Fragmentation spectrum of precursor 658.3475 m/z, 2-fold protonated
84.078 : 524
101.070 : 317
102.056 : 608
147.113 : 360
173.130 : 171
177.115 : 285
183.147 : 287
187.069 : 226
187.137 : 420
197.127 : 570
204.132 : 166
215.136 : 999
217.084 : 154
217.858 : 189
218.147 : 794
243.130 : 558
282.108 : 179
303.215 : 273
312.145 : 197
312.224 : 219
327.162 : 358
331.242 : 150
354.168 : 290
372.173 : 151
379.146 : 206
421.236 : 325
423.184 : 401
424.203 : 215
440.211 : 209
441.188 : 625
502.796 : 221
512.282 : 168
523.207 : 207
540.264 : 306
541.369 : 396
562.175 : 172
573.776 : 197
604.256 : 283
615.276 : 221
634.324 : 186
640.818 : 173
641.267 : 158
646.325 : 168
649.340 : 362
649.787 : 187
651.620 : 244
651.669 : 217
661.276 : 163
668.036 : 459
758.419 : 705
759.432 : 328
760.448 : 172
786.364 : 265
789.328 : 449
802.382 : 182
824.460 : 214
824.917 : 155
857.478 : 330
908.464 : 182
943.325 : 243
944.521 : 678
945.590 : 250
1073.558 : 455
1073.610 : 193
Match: ELESVCNPIIAK
Probability: 0.99
Modifications: none | Formula: C57H98N14O19S | Error: -3.7 ppm | Share of listed intensity explained: 39% | Cleavages seen: 8 of 11 | Neutral mass: 1314.680 Da | Order taken from the database: E1-L2, P8-I10
Explained peaks: a1 (102.056), y1 (147.113), a2 (215.136), y2 (218.147), b2 (243.130), b3-H2O (354.168), b3 (372.173), b4-H2O (441.188), b5-H2O (540.264), y5 (541.369), precursor-H2O²⁺ (649.340), b6 (661.276), y7 (758.419), y8 (857.478), y9 (944.521), y10 (1073.558)

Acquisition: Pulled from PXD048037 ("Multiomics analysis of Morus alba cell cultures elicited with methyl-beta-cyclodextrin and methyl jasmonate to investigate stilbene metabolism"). The sample is from Morus alba. Sample details: material: suspension culture cells; extract: total protein, phenol extraction, tryptic digest; time: 24 h. Protease: trypsin. Spectra were acquired by CID fragmentation; the instrument was 6550 iFunnel Q-TOF LC/MS.